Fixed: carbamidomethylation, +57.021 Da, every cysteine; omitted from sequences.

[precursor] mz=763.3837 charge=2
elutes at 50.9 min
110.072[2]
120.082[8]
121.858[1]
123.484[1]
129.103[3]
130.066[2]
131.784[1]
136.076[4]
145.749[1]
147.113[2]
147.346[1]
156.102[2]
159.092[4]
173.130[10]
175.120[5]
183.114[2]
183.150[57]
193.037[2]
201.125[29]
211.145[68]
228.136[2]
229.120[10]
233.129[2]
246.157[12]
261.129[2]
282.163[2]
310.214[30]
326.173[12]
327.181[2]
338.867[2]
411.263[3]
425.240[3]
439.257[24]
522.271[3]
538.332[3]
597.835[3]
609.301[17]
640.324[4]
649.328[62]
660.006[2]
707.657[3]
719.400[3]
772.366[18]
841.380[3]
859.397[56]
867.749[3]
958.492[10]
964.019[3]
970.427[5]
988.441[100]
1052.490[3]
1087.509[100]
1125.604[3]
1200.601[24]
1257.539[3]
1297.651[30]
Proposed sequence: DIPLVESYSFEAR
Match confidence: firm
Could also be: none found
Chemical formula: C69H104N16O23
Monoisotopic mass: 1524.7460 Da
Precursor error: +4.5 ppm
Share of listed intensity explained: 89%
Backbone bonds with an ion: 10 of 12
Protein match: Zinc finger MYND domain-containing protein 19 (ZMYND19, Q96E35)
Observed mass: 1524.753 Da
Fragment matches: 120.082: imm F, 136.076: imm Y, 175.120: y1, 183.150: int. IP-CO, 201.125: a2, 211.145: int. IP, 229.120: b2, 246.157: y2, 310.214: int. PLV, 326.173: b3, 411.263: a4, 439.257: b4, 522.271: y4, 538.332: b5, 609.301: y5, 640.324: y11-H2O++, 649.328: y11++, 772.366: y6, 841.380: y7-H2O, 859.397: y7, 970.427: y8-H2O, 988.441: y8, 1087.509: y9, 1200.601: y10, 1297.651: y11

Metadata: The origin of the sample is Homo sapiens. MS/MS fragmentation: HCD.